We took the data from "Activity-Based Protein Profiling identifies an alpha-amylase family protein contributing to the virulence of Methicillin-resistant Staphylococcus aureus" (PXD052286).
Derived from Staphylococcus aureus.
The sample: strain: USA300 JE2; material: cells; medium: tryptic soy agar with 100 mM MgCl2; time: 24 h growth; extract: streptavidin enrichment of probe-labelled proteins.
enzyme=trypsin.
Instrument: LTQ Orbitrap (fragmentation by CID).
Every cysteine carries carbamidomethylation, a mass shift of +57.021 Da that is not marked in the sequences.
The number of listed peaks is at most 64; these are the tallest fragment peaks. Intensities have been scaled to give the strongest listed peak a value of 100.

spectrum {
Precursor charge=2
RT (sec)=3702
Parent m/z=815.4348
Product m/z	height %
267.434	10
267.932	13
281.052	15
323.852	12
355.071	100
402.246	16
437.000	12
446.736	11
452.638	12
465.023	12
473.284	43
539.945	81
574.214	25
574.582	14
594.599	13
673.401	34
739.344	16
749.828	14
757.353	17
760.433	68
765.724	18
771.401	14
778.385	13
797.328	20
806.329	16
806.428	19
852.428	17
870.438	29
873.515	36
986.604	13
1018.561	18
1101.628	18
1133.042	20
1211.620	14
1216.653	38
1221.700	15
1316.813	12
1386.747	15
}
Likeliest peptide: GWGIDDLLSSIANIR
Reliability: 99%
Calculated mass: 1628.8522 Da
Precursor mass error: +1.7 ppm
Cleavages seen: 8 of 14
Observed mass: 1628.855 Da
Marked peaks:
402.246 y3 +NIR
473.284 y4 +A
673.401 y6 +SI
760.433 y7 +S
873.515 y8 +L
986.604 y9 +L
1101.628 y10 +D
1216.653 y11 +D
757.353 b7
870.438 b8 +L
739.344 b7-H2O
852.428 b8-H2O
806.428 parent-H2O^2+